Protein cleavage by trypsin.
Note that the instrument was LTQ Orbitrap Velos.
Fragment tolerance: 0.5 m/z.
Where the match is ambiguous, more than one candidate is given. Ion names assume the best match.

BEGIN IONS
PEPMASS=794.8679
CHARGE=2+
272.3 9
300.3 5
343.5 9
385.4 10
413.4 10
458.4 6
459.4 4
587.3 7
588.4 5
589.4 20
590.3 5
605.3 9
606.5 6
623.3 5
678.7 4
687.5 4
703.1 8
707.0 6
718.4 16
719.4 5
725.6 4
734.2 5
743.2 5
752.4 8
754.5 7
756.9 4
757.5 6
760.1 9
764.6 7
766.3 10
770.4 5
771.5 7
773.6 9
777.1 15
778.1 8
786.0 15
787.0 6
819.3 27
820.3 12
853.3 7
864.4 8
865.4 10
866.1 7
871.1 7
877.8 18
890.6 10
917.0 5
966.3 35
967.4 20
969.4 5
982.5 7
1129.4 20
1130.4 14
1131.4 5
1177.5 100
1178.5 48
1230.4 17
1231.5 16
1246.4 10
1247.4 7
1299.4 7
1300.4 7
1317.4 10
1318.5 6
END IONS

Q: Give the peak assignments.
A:
mz,ion
272.3,y2
589.4,y5
590.3,y5 isotope
605.3,b6-H2O
623.3,b6
718.4,y6
719.4,y6 isotope
752.4,b7-H2O
766.3,y13++
770.4,b7
786.0,prec-H2O++
819.3,y7
820.3,y7 isotope
853.3,b8-H2O
966.3,y8
967.4,y8 isotope
982.5,b9-H2O
1129.4,y9
1130.4,y9 isotope
1230.4,y10
1231.5,y10 isotope
1246.4,b11
1247.4,b11 isotope
1299.4,b12-H2O
1300.4,b12-H2O isotope
1317.4,b12
1318.5,b12 isotope

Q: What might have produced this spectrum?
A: GTSITYFTEMDAPR - confident

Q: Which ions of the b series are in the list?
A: b6, b7, b11 and b12.

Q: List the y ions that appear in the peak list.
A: y2, y5, y6, y7, y8, y9, y10 and y13.